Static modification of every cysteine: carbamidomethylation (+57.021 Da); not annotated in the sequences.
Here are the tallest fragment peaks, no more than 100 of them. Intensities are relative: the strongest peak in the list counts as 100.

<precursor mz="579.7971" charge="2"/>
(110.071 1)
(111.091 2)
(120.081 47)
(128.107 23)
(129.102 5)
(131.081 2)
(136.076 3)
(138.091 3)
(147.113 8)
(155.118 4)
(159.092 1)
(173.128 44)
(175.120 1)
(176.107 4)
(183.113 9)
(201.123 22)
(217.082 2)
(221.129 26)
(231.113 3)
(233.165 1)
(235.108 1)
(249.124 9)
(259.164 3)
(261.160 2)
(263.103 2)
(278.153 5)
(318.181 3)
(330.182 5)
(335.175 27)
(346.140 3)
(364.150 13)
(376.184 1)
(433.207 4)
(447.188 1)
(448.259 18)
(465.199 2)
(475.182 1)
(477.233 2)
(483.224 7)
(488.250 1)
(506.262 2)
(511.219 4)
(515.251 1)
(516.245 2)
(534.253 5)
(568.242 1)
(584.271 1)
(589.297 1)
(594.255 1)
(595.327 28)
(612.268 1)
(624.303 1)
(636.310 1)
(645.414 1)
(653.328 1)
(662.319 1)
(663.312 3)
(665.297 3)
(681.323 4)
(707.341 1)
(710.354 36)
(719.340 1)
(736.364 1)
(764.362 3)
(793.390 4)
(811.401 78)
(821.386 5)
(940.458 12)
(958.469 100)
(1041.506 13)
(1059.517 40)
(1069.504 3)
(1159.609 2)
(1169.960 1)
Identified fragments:
imm F 120.081
y1-18 129.102
y1 147.113
a2 173.128
b2-18 183.113
b2 201.123
int. TD 217.082
int. TF-28 221.129
int. TF-18 231.113
int. FL-28 233.165
int. DF-28 235.108
int. TF 249.124
int. FL 261.160
int. DF 263.103
y2 278.153
int. FLG 318.181
b3-18 330.182
y3 335.175
int. FTD-18 346.140
int. FTD 364.150
int. DFL 376.184
int. DFLG 433.207
y4 448.259
int. TFTD 465.199
int. TDFL 477.233
int. FTDF 511.219
y5 595.327
y6 710.354
y7-18 793.390
y7 811.401
y8-18 940.458
y8 958.469
y9-18 1041.506
y9 1059.517
Top hit: VTFTDFLGMK
How sure: firm, 99%
Modified residues: none
Calculated monoisotopic mass: 1157.5791 Da
Explained intensity: 84%
Cleavages seen: 9 of 9
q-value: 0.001

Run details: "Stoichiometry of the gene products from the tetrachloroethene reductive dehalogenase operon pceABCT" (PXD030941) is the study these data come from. The digesting enzyme was trypsin. The experiment used Orbitrap Exploris 480 as its mass spectrometer.